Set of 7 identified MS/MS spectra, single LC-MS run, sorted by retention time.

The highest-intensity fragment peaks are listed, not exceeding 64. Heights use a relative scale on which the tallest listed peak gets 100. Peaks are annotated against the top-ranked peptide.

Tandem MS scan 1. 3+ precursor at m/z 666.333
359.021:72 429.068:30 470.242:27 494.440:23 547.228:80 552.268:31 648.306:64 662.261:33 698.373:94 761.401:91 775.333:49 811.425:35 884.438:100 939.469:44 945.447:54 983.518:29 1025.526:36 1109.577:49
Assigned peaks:
b(9)^2+	470.242
y(4)	547.228
y(5)	662.261
y(6)	775.333
b(8)	811.425
b(9)	939.469
y(8)	945.447
b(11)	1109.577
Candidate: IGRPTDNGQIGIIDPDC[+57.0215]R
Reliability: 0.90

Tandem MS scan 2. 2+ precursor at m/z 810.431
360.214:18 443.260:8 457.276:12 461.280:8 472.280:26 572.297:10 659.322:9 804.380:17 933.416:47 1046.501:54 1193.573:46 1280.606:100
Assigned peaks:
LISF internal	461.280
y(7)	804.380
y(8)	933.416
y(9)	1046.501
y(10)	1193.573
y(11)	1280.606
Candidate: LLISFLEDDDVNVK
Reliability: 0.90

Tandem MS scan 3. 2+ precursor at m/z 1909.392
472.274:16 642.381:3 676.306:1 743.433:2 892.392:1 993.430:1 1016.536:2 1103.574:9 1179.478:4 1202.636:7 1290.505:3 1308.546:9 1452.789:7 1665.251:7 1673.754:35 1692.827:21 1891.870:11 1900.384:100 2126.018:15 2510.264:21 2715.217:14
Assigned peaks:
y(4)	472.274
y(6)	642.381
b(6)	676.306
y(7)	743.433
b(9)	993.430
y(9)	1016.536
y(10)	1103.574
b(11)	1179.478
y(11)	1202.636
b(12)-H2O	1290.505
b(12)	1308.546
y(13)	1452.789
b(31)-NH3^2+	1665.251
b(31)^2+	1673.754
parent-H2O^2+	1900.384
y(23)	2510.264
b(25)	2715.217
Candidate: EMSKAESETGEEGPMVTESDIQHIVSSWTGIPVEK
Reliability: 0.90

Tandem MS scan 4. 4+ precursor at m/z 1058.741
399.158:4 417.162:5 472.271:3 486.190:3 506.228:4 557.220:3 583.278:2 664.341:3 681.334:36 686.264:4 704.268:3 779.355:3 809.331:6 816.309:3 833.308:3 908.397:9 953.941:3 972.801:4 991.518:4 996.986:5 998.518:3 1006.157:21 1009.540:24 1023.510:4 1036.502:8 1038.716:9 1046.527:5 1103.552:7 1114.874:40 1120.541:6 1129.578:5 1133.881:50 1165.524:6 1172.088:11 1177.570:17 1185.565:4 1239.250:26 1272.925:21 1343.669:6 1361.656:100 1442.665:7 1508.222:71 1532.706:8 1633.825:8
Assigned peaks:
b(4)-H2O	399.158
b(4)	417.162
y(4)	506.228
b(6)-H2O	557.220
y(10)^2+	583.278
y(12)^2+	681.334
b(7)-H2O	686.264
b(7)	704.268
y(7)	809.331
b(8)	833.308
y(8)	908.397
y(18)^2+	996.986
y(9)	1036.502
y(19)^2+	1046.527
y(30)^3+	1114.874
y(31)^3+	1133.881
y(10)	1165.524
y(12)-H2O	1343.669
y(12)	1361.656
y(27)^2+	1508.222
Candidate: AESETGEEGPMVTESDIQHIVSSWTGIPVEKVSTDESDR
Reliability: 0.90

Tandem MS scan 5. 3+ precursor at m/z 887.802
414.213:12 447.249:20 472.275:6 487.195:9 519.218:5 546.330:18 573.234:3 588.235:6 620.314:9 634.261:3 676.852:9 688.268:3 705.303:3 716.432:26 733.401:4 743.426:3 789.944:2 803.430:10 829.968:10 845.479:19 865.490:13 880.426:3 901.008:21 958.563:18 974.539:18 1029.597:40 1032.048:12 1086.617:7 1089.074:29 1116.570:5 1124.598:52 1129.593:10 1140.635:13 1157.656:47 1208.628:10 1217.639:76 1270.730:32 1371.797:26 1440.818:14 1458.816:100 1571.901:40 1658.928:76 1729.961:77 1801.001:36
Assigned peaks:
b(3)	414.213
y(4)	447.249
WAND internal	487.195
y(5)	546.330
y(7)	716.432
y(16)^2+	829.968
y(8)	845.479
y(17)^2+	865.490
y(18)^2+	901.008
y(9)	958.563
y(19)^2+	974.539
y(10)	1029.597
y(20)^2+	1032.048
y(21)^2+	1089.074
y(22)^2+	1124.598
y(11)-NH3	1140.635
y(11)	1157.656
y(23)-H2O^2+	1208.628
y(23)^2+	1217.639
y(12)	1270.730
y(13)	1371.797
y(14)-H2O	1440.818
y(14)	1458.816
y(15)	1571.901
y(16)	1658.928
y(17)	1729.961
y(18)	1801.001
Candidate: NIWANDFAASLSTLQALEGIVGKDK
Reliability: 0.99

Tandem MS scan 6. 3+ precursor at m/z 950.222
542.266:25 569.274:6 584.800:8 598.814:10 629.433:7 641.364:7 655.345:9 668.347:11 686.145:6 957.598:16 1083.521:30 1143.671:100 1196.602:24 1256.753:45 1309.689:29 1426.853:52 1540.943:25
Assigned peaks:
b(10)^2+	542.266
b(5)	569.274
b(11)^2+	598.814
y(6)	629.433
b(12)^2+	655.345
b(6)	668.347
y(10)	957.598
b(10)	1083.521
y(12)	1143.671
b(11)	1196.602
y(13)	1256.753
b(12)	1309.689
y(15)	1426.853
Candidate: LGHNFVGTEQILLGLIGEGTGIAAKVLK
Reliability: 0.90

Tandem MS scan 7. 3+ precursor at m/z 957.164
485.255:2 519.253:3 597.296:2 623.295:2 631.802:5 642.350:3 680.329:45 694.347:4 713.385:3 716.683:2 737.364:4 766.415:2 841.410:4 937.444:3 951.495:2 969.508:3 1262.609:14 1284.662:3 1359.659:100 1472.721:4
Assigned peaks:
y(4)	519.253
y(11)-NH3^2+	623.295
y(11)^2+	631.802
b(6)	642.350
y(12)^2+	680.329
b(7)	713.385
y(6)	737.364
b(8)-H2O	766.415
y(8)	937.444
parent-NH3^3+	951.495
b(10)	969.508
y(11)	1262.609
b(13)	1284.662
y(12)	1359.659
y(13)	1472.721
Candidate: EQVTALAAQGLSDLLPPEVAEAFWGEK
Reliability: 0.90

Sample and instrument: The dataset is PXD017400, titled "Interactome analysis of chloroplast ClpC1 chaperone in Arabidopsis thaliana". The sample was sourced from Arabidopsis thaliana. In vivo substrate trapping of the chloroplast chaperone CLPC1 in Arabidopsis thaliana. Rosette leaf extracts from plants expressing STREPII-tagged CLPC1 wild type or a Walker B trap mutant were affinity purified and analysed by gel-slice LC-MS/MS to find enriched interactors. Protease for the digest: trypsin. The data come from Q Exactive.